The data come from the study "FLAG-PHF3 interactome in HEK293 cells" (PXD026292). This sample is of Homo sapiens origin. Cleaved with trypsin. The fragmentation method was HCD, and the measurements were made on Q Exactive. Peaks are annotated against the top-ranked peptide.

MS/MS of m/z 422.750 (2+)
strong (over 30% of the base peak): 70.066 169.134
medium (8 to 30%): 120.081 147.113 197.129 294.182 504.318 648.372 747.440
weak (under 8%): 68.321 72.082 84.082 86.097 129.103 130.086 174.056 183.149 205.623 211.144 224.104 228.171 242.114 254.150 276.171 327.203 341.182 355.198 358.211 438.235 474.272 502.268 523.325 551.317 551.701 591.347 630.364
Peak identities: y1 +K at 147.113, y2 +F at 294.182, y4 +PL at 504.318, y5 +S at 591.347, y6 +G at 648.372, y7 +V at 747.440, b2 +PV at 197.129, b3 +G at 254.150, b4 +S at 341.182, b5 +P at 438.235, b6 +L at 551.317, y1-H2O at 129.103, y1-NH3 at 130.086, y2-H2O at 276.171, y6-H2O at 630.364, a2 at 169.134, a6 at 523.325, int(PL-CO) at 183.149, int(PL) at 211.144, int(GSP-H2O) at 224.104, int(GSP) at 242.114, int(GSPL) at 355.198, int(PLF) at 358.211, immonium P at 70.066, immonium V at 72.082, immonium K-NH3 at 84.082, immonium L/I at 86.097, immonium F at 120.081
Top hit: PVGSPLFK
Match confidence: very high
PTMs: none
Bond coverage: 7 of 7
Source protein: PHD finger protein 3 (PHF3, Q92576)